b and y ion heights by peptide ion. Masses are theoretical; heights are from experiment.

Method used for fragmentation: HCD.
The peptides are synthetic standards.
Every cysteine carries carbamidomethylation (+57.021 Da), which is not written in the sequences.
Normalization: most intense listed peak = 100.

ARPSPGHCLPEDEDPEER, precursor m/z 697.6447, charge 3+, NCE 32
```
175.119 ... 9 y1
228.146 ... 7 b2
304.162 ... 14 y2
352.185 ... 30 b7(2+)
412.230 ... 5 b4
432.201 ... 99 b8(2+)
433.204 ... 12 y3
488.743 ... 36 b9(2+)
530.257 ... 79 y4
537.269 ... 3 b10(2+)
558.228 ... 35 y9(2+)
566.305 ... 17 b6
601.790 ... 2 b11(2+)
614.770 ... 5 y10(2+)
645.284 ... 6 y5
659.304 ... 4 b12(2+)
703.363 ... 23 b7
763.315 ... 2 y12(2+)
774.326 ... 9 y6
781.339 ... 13 b14(2+)
840.352 ... 2 y14(2+)
863.394 ... 9 b8
889.353 ... 18 y7
932.394 ... 4 y16(2+)
976.478 ... 21 b9
1018.396 ... 12 y8
1115.449 ... 100 y9
1228.533 ... 8 y10
1388.563 ... 5 y11
```

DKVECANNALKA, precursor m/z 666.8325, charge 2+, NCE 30
```
218.150 ... 100 y2
244.129 ... 67 b2
331.234 ... 19 y3
343.198 ... 52 b3
402.271 ... 7 y4
466.201 ... 15 b8(2+)
472.240 ... 19 b4
501.719 ... 26 b9(2+)
516.314 ... 7 y5
609.319 ... 22 y11(2+)
630.357 ... 11 y6
632.271 ... 7 b5
701.394 ... 15 y7
703.308 ... 7 b6
817.351 ... 7 b7
861.425 ... 37 y8
931.394 ... 7 b8
990.467 ... 67 y9
1002.431 ... 22 b9
1089.536 ... 56 y10
1115.515 ... 48 b10
```

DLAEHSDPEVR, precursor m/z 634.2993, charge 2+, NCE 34
```
175.119 ... 17 y1
229.118 ... 29 b2
274.187 ... 39 y2
300.155 ... 23 b3
420.204 ... 34 y7(2+)
429.198 ... 2 b4
484.725 ... 7 y8(2+)
500.283 ... 100 y4
520.244 ... 15 y9(2+)
566.257 ... 8 b5
576.786 ... 6 y10(2+)
615.310 ... 7 y5
653.289 ... 4 b6
702.342 ... 24 y6
768.316 ... 13 b7
839.401 ... 18 y7
968.443 ... 6 y8
994.411 ... 3 b9
1039.480 ... 5 y9
```

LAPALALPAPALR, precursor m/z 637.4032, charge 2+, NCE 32
```
175.119 ... 2 y1
185.128 ... 3 b2
282.181 ... 22 b3
353.218 ... 36 b4
456.293 ... 3 y4
466.302 ... 17 b5
527.330 ... 2 y5
537.340 ... 9 b6
545.343 ... 5 y11(2+)
624.383 ... 100 y6
650.424 ... 2 b7
737.467 ... 22 y7
808.504 ... 26 y8
921.588 ... 11 y9
992.625 ... 4 y10
1089.678 ... 4 y11
```

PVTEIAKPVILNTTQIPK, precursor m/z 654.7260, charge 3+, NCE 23
```
197.128 ... 53 b2
244.166 ... 37 y2
298.176 ... 11 b3
357.250 ... 5 y3
427.219 ... 13 b4
457.769 ... 8 y8(2+)
468.282 ... 8 b9(2+)
524.824 ... 13 b10(2+)
540.303 ... 13 b5
581.366 ... 18 b11(2+)
586.356 ... 8 y5
611.340 ... 13 b6
612.372 ... 13 y11(2+)
638.387 ... 5 b12(2+)
676.419 ... 8 y12(2+)
687.404 ... 13 y6
688.911 ... 5 b13(2+)
711.938 ... 18 y13(2+)
739.435 ... 8 b7
768.480 ... 13 y14(2+)
801.446 ... 26 y7
803.464 ... 8 b15(2+)
833.001 ... 16 y15(2+)
860.006 ... 5 b16(2+)
883.525 ... 100 y16(2+)
914.531 ... 13 y8
933.059 ... 8 y17(2+)
1027.615 ... 3 y9
1048.640 ... 8 b10
1223.736 ... 8 y11
```

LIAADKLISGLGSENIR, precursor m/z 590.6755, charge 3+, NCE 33
```
175.119 ... 14 y1
227.175 ... 43 b2
288.203 ... 4 y2
298.213 ... 9 b3
338.175 ... 1 y6(2+)
394.717 ... 1 y7(2+)
402.246 ... 14 y3
484.277 ... 3 b5
531.289 ... 12 y4
612.372 ... 25 b6
618.321 ... 24 y5
643.875 ... 9 y12(2+)
675.342 ... 100 y6
701.388 ... 6 y13(2+)
725.456 ... 12 b7
736.907 ... 7 y14(2+)
772.426 ... 37 y15(2+)
788.426 ... 13 y7
828.968 ... 6 y16(2+)
838.540 ... 3 b8
845.448 ... 41 y8
932.480 ... 99 y9
982.593 ... 7 b10
1045.564 ... 68 y10
1158.648 ... 33 y11
```

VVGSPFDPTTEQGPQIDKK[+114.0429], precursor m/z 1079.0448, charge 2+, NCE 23
```
199.144 ... 3 b2
261.156 ... 5 y1
343.198 ... 9 b4
389.251 ... 13 y2
504.278 ... 12 y3
587.319 ... 5 b6
617.362 ... 4 y4
702.346 ... 53 b7
728.376 ... 7 y12(2+)
785.889 ... 2 y13(2+)
842.473 ... 7 y6
899.495 ... 14 y7
900.446 ... 5 b9
907.950 ... 100 y15(2+)
951.466 ... 17 y16(2+)
979.976 ... 70 y17(2+)
1027.553 ... 9 y8
1029.510 ... 7 y18(2+)
1130.536 ... 4 b11
1156.596 ... 5 y9
1257.643 ... 4 y10
1315.616 ... 3 b13
1455.744 ... 60 y12
1570.771 ... 8 y13
1653.812 ... 5 b16
1768.839 ... 3 b17
1814.892 ... 6 y15
```

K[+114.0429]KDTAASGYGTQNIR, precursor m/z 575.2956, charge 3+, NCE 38
```
175.119 ... 16 y1
265.656 ... 1 y4(2+)
288.203 ... 6 y2
316.180 ... 2 y5(2+)
329.680 ... 2 b5(2+)
371.240 ... 5 b2
402.246 ... 15 y3
408.714 ... 3 b7(2+)
426.222 ... 2 y7(2+)
437.225 ... 2 b8(2+)
486.267 ... 4 b3
530.305 ... 23 y4
587.315 ... 5 b4
631.352 ... 23 y5
658.352 ... 15 b5
688.374 ... 100 y6
729.389 ... 11 b6
816.421 ... 5 b7
851.437 ... 18 y7
873.442 ... 14 b8
908.458 ... 18 y8
995.490 ... 12 y9
1066.528 ... 2 y10
```

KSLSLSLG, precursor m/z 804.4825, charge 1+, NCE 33
```
189.123 ... 7 y2
216.134 ... 17 b2
276.155 ... 11 y3
329.218 ... 51 b3
389.239 ... 5 y4
416.250 ... 55 b4
529.334 ... 100 b5
589.356 ... 4 y6
616.366 ... 73 b6
676.388 ... 10 y7
729.451 ... 72 b7
```

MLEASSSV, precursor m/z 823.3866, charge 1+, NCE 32
```
118.086 ... 2 y1
205.118 ... 21 y2
245.132 ... 99 b2
292.150 ... 9 y3
374.174 ... 100 b3
379.182 ... 7 y4
445.212 ... 37 b4
450.219 ... 7 y5
532.244 ... 15 b5
579.262 ... 4 y6
619.276 ... 3 b6
```

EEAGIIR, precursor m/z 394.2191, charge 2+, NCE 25
```
175.119 ... 20 y1
259.092 ... 10 b2
265.176 ... 21 y5(2+)
288.203 ... 75 y2
401.287 ... 26 y3
458.309 ... 91 y4
529.346 ... 100 y5
658.388 ... 6 y6
```

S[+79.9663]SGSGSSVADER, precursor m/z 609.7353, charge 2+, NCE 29
```
175.119 ... 6 y1
255.038 ... 6 b2
304.162 ... 39 y2
312.059 ... 2 b3
399.091 ... 2 b4
419.188 ... 8 y3
454.209 ... 5 y9(2+)
482.720 ... 3 y10(2+)
490.226 ... 27 y4
589.294 ... 15 y5
676.326 ... 30 y6
763.358 ... 28 y7
820.380 ... 44 y8
907.412 ... 100 y9
964.433 ... 12 y10
1051.465 ... 4 y11
```

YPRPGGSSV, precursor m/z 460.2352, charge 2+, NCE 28
```
118.086 ... 68 y1
205.118 ... 57 y2
261.123 ... 9 b2
358.180 ... 18 b7(2+)
378.704 ... 51 y8(2+)
401.696 ... 26 b8(2+)
417.224 ... 22 b3
503.246 ... 26 y6
628.320 ... 25 b6
659.347 ... 33 y7
715.352 ... 54 b7
756.400 ... 100 y8
802.384 ... 74 b8
```

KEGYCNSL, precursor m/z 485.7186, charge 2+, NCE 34
```
132.102 ... 100 y1
219.134 ... 71 y2
258.145 ... 24 b2
315.166 ... 28 b3
319.634 ... 8 b5(2+)
333.177 ... 5 y3
376.655 ... 4 b6(2+)
420.171 ... 44 b7(2+)
478.230 ... 54 b4
493.208 ... 4 y4
638.260 ... 54 b5
656.271 ... 4 y5
752.303 ... 52 b6
839.335 ... 32 b7
```